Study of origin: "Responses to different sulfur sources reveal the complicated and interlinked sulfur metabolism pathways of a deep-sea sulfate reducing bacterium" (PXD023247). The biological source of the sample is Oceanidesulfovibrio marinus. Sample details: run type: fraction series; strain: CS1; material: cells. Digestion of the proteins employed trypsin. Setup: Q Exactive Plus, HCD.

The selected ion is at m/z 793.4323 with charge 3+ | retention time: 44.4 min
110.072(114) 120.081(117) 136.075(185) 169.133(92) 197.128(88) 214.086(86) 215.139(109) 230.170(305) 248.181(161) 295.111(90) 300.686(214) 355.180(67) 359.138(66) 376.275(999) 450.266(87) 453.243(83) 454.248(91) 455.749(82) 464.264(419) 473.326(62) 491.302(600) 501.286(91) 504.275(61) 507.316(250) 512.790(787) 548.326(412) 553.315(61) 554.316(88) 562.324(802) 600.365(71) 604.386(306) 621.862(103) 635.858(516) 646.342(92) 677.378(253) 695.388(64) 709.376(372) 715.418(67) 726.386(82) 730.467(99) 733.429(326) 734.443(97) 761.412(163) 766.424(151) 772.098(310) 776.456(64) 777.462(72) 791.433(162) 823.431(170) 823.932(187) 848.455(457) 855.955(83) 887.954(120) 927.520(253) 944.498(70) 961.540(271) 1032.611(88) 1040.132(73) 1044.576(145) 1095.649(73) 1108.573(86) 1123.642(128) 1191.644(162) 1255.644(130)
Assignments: 120.081: imm F; 169.133: int PV-CO; 197.128: int PV; 230.170: cleaved tag; 295.111: int FM[Oxidation]; 300.686: b3++; 376.275: y1; 455.749: b6-NH3++; 464.264: b6++; 491.302: y2; 504.275: b7-NH3++; 512.790: b7++; 553.315: b8-H2O++; 562.324: b8++; 600.365: b3; 604.386: y3; 635.858: b9++; 709.376: b10++; 715.418: y4-H2O; 726.386: y10++; 733.429: y4; 772.098: parent-CH4SO+++; 823.431: b12++; 823.932: b12++ isotope; 848.455: y5; 887.954: b13++; 927.520: b6; 944.498: b14++; 961.540: y6; 1044.576: y7-CH4SO; 1095.649: a8; 1108.573: y7; 1123.642: b8; 1191.644: y8-CH4SO; 1255.644: y8
Call: [TMT6plex]-RVDVNNPVFM[Oxidation]LDEIDK[TMT6plex]
Probability correct: 0.99
Modified residues: a TMT 6/10/11-plex tag on the N-terminus, oxidation on M10 and a TMT 6/10/11-plex tag on K16; Calculated mass: 2377.2717 Da; Precursor mass error: +1.4 ppm; Cleavages seen: 11 of 15; Observed mass: 2377.275 Da